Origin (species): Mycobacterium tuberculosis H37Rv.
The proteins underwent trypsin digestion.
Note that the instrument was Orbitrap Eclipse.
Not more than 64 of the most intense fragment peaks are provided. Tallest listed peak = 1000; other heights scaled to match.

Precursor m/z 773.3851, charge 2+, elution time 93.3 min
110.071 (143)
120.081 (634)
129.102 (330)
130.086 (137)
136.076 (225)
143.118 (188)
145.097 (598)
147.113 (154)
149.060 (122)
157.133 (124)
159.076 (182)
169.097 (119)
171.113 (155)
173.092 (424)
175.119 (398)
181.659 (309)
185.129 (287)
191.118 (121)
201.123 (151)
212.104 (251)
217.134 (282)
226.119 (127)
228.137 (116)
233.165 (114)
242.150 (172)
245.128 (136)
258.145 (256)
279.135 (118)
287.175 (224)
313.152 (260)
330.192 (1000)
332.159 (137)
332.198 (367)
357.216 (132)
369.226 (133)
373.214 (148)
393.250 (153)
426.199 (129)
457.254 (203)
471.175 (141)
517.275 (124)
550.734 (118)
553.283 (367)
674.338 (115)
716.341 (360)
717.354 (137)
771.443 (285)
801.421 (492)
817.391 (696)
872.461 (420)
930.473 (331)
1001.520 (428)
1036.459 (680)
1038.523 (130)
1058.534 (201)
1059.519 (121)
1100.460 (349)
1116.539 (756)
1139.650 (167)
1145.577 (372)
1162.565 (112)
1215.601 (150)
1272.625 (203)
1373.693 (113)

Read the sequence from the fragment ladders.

The precursor has m/z 773.3851 and charge 2+, which gives a neutral mass of 1544.756 Da.

The y ladder begins at 19.018 (water plus a proton) and is read from the C-terminus:
y1 147.113: +128.095 = K
y3 393.250: +246.137 = a gap that fits F + V (order open)
y4 553.283: +160.033 = C(+57.02)
y5 716.341: +163.058 = Y
y6 817.391: +101.050 = T
y7 930.473: +113.082 = L/I
y8 1001.520: +71.047 = A
y9 1116.539: +115.019 = D
y10 1215.601: +99.062 = V
y11 1272.625: +57.024 = G
Subtract the last y ion from the whole peptide (MH+): 273.14 = a stretch that the mass alone does not identify

Combined: <gap 273.14>GVDALTYC[+57.0215]<gap 246.137>K. These steps give only the mass of each gap. Each L may be isoleucine.

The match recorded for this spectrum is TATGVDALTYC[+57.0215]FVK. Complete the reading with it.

273.14: TAT, 273.132 by calculation
246.137: FV, 246.137 by calculation
Total: 1544.754 Da calculated, 1544.756 Da from the precursor.

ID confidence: 99%
Assignments:
y1: 147.113
y3: 393.250
y4: 553.283
y5: 716.341
y6: 817.391
y7: 930.473
y8: 1001.520
y9: 1116.539
y10: 1215.601
y11: 1272.625
y12: 1373.693
b2: 173.092
y1-H2O: 129.102
y1-NH3: 130.086
b4-H2O: 313.152
a2: 145.097
internal TGV: 258.145
F immonium: 120.081
Y immonium: 136.076
Probably co-isolated: GVPFSWAGGGISGPTR [z=2] - y1 175.119, y5 517.275, y9 801.421, y10 872.461, y11 1058.534, y12 1145.577